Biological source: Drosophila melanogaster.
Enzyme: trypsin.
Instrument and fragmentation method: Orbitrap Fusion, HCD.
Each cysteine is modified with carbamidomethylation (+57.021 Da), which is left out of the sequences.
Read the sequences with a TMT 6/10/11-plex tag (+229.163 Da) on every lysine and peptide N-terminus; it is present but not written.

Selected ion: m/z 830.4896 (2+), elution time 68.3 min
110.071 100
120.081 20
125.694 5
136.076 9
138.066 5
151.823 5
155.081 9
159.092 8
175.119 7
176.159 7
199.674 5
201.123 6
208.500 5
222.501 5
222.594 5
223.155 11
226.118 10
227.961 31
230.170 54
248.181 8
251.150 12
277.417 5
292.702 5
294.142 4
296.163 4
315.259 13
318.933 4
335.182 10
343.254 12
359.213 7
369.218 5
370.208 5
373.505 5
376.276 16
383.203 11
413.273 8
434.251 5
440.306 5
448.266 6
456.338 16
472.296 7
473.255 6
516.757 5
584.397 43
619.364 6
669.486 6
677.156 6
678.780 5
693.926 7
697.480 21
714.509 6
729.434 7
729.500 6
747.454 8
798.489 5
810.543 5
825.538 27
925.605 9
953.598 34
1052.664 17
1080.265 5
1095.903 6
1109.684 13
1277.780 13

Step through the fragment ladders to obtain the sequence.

The uncharged mass of the precursor at m/z 830.4896 (2+) is 1658.965 Da.

The b ladder begins at 1.007 (a proton) and is read from the N-terminus:
b1 343.254: +342.247 = L/I with the terminal +229.16
b2 456.338: +113.084 = L/I
b3 584.397: +128.059 = Q
b4 697.480: +113.083 = L/I
b5 825.538: +128.058 = Q
b6 953.598: +128.060 = Q
b7 1052.664: +99.066 = V
b8 1109.684: +57.020 = G
b10 1277.780: +168.096 = perhaps A + P (order unknown)
Final b -> MH+ less water: 364.18 = a stretch that the mass alone does not identify

These singly charged ions give only part of the sequence: LLQLQQVG<168.096><364.18>. Leu and Ile weigh the same, so both are written L.

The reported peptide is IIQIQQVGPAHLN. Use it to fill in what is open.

168.096: PA, 168.090 by calculation
364.18: HLN, 364.186 by calculation
Its calculated mass is 1658.967 Da, and the precursor gives 1658.965.

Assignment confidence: firm, 99%
Identified fragments:
y3: 383.203
b1: 343.254
b2: 456.338
b3: 584.397
b4: 697.480
b5: 825.538
b6: 953.598
b7: 1052.664
b8: 1109.684
b10: 1277.780
a1: 315.259
a4: 669.486
a6: 925.605
GP internal: 155.081
HL-CO internal: 223.155
GPA internal: 226.118
HL internal: 251.150
QIQ internal: 370.208
imm(H): 110.071
cleaved tag: 230.170